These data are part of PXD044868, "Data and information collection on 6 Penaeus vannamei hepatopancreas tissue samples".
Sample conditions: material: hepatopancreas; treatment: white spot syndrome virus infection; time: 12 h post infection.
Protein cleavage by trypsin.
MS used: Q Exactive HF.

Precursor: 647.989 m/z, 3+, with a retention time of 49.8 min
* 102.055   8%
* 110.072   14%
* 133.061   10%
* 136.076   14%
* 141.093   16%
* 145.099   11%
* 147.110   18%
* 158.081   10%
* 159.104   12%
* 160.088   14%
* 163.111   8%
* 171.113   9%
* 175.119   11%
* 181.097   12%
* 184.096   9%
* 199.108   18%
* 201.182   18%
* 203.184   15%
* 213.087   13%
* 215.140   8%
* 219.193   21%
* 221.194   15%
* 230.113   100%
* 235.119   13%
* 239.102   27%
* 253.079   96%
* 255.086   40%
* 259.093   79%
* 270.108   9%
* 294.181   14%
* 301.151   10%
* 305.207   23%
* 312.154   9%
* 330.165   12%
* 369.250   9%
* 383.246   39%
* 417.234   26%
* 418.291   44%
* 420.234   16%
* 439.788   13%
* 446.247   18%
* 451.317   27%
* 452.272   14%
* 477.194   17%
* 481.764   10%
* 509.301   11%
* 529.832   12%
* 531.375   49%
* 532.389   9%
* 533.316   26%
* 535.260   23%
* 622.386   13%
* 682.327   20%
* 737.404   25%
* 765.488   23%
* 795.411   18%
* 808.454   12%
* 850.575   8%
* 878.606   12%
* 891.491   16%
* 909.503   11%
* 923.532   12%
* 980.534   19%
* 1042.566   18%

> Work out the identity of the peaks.
133.061 y1+ +N; 230.113 y2+ +P; 301.151 y3+ +A; 509.301 b2+ +[iTRAQ8plex]-FG; 622.386 b3+ +L; 737.404 b4+ +D; 808.454 b5+ +A; 909.503 b6+ +T; 980.534 b7+ +A; 213.087 y2-NH3+; 891.491 b6-H2O+; 102.055 Imm-E

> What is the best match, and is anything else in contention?
[iTRAQ8plex]-FGLDATAVGDEGGFAPN
Reliability: confident

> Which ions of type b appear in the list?
b2, b3, b4, b5, b6 and b7.

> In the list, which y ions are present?
y1, y2 and y3.

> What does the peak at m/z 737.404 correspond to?
The annotation at m/z 737.404 is b4+, which stands for the first 4 residues (FGLD), charge 1+.